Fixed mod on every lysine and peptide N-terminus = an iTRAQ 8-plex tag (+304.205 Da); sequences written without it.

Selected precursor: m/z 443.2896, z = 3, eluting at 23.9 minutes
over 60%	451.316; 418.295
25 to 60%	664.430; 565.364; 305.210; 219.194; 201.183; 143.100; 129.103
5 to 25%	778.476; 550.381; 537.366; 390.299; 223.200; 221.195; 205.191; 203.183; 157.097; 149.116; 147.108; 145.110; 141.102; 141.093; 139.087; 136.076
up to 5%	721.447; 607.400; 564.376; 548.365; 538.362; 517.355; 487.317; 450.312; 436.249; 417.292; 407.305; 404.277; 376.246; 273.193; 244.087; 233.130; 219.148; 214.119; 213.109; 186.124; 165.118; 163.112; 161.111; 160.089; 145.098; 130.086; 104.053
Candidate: IFVGGVK
Estimated confidence: very strong
Modifications: only the fixed ones; Molecular formula: C49[13C]14H106N14[15N]2O14; Share of listed intensity explained: 56%; Bonds covered: 6 of 6; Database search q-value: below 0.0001; Protein: Heteroous nuclear ribonucleoprotein A0 (A0A3Q1ECW1); Residues whose order the peaks leave open: none
Fragment ions: 451.316 y1, 550.381 y2, 607.400 y3, 418.295 b1, 565.364 b2, 664.430 b3, 721.447 b4, 778.476 b5, 390.299 a1, 537.366 a2, 129.103 VG-28 internal, 157.097 VG internal, 214.119 VGG internal, 305.210 whole tag

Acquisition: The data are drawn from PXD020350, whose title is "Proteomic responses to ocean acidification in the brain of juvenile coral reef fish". Taxonomy: Acanthochromis polyacanthus. Recorded for this sample: material: whole brain; time: juvenile, 5 weeks old; extract: protein, tryptic peptides, SCX fractionated; mixed channels: control and elevated CO2 (short-term, long-term, inter-generational) for sensitive and tolerant parental phenotypes. Protease for the digest: trypsin. Data acquired on Q Exactive HF.